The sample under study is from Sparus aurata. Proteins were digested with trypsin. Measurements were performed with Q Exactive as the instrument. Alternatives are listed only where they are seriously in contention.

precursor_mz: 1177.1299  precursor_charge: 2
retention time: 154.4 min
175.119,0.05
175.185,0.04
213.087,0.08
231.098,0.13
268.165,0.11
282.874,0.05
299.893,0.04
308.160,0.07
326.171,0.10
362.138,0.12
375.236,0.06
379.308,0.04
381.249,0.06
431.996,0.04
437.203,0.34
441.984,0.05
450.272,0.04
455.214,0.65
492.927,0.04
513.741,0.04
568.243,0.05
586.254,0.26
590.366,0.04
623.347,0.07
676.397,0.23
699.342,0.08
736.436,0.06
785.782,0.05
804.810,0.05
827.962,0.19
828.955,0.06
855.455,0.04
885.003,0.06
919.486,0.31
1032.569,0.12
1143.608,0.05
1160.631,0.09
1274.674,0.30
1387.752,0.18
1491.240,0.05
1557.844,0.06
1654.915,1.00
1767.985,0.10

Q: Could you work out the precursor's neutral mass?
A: 2352.245 Da, calculated as (m/z − 1.00728) × 2.

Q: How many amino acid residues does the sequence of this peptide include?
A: Its length is 22 residues.

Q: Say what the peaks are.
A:
mz,ion
175.119,y1
375.236,y3
676.397,y6
919.486,y9
1032.569,y10
1160.631,y11
1274.674,y12
1387.752,y13
1654.915,y16
827.962,y16 2+
1767.985,y17
326.171,b3
455.214,b4
586.254,b5
699.342,b6
1143.608,y11-NH3
308.160,b3-H2O
437.203,b4-H2O
568.243,b5-H2O
213.087,TE-H2O internal
231.098,TE internal
268.165,LPG internal
362.138,TEM internal
381.249,LPGI internal

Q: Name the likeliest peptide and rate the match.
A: [Gln->pyro-Glu]-QLTEMLPGILNQLGADSLTSLR
Assignment confidence: 0.99

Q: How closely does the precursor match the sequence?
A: The calculated m/z is 1177.1252, so the error is +4.0 ppm.